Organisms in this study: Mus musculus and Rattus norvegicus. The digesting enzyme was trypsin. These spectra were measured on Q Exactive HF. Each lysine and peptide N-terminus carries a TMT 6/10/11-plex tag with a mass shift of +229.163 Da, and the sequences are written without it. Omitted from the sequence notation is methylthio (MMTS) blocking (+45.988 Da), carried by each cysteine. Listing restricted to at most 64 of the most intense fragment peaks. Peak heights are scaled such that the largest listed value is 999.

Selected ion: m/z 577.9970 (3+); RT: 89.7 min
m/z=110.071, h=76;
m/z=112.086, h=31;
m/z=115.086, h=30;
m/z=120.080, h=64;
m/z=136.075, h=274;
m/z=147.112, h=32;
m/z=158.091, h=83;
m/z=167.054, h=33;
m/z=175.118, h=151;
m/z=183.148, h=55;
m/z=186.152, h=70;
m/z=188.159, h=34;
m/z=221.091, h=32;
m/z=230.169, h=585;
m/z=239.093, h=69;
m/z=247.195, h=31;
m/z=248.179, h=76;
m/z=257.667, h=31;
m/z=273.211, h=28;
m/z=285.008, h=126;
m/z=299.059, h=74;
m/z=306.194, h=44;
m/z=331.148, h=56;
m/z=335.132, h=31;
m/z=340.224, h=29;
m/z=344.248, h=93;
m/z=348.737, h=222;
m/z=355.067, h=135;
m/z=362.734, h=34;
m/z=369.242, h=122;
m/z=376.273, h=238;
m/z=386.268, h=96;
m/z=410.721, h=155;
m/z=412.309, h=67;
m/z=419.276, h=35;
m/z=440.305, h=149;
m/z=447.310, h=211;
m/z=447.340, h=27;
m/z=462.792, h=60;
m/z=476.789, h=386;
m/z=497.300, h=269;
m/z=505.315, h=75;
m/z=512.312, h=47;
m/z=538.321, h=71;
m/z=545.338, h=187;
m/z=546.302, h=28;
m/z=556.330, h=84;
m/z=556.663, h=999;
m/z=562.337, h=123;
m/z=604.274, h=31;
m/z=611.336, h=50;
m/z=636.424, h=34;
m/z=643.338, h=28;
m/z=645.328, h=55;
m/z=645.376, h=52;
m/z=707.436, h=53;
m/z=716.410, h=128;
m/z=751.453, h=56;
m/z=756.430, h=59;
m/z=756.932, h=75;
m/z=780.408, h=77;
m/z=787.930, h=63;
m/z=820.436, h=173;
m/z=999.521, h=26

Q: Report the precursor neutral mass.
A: 1730.969 Da, the result of (m/z minus 1.00728) times 3.

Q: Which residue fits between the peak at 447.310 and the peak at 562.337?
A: The interval measures 115.027 and matches aspartate (D), residue mass 115.027.

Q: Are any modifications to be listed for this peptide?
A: Yes: oxidation on M8.

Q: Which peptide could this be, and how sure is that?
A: RQPILDAM(+15.99)DAK, 0.99

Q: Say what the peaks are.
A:
- y1, 376.273
- y2, 447.310
- y3, 562.337
- y5, 780.408
- b1, 386.268
- b2²⁺, 257.667
- b3²⁺, 306.194
- b4²⁺, 362.734
- b5²⁺, 419.276
- b6²⁺, 476.789
- b7²⁺, 512.312
- b9²⁺, 643.338
- y4-CH4SO, 645.376
- y5-CH4SO, 716.410
- b2-NH3, 497.300
- b4-NH3, 707.436
- precursor-CH4SO³⁺, 556.663
- imm R-NH3, 112.086
- cleaved tag, 230.169

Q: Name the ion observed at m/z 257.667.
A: Peak m/z 257.667 -> b2²⁺: the first 2 residues (RQ), charge 2+.